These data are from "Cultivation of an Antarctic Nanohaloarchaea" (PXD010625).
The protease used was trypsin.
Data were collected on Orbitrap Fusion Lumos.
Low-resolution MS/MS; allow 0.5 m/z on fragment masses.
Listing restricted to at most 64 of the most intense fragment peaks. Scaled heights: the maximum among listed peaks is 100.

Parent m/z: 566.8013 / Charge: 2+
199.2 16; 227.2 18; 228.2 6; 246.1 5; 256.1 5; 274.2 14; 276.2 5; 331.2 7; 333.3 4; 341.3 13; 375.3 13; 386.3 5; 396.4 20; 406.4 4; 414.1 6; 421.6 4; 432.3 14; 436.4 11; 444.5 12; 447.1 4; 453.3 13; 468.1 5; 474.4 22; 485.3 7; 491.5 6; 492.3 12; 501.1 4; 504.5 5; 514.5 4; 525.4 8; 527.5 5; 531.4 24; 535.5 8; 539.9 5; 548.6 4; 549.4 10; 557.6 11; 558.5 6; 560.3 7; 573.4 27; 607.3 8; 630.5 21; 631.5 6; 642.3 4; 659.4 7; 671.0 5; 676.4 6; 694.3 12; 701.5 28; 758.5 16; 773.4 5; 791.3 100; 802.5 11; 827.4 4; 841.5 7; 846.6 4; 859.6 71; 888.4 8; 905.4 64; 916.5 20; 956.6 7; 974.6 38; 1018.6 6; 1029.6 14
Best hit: [Carbamidomethyl]-TDGTQVVVTR (55%); TD[Carbamidomethyl]GTQVVVTR (30%)
Neutral mass: 1131.588 Da
Identified fragments (best match):
- y2, 276.2
- y3, 375.3
- y4, 474.4
- y5, 573.4
- y6, 701.5
- y7, 802.5
- y8, 859.6
- y9, 974.6
- b2, 274.2
- b3, 331.2
- b4, 432.3
- b5, 560.3
- b6, 659.4
- b7, 758.5
- y8-H2O, 841.5
- y9-H2O, 956.6
- b2-H2O, 256.1
- b6-NH3, 642.3
- a2, 246.1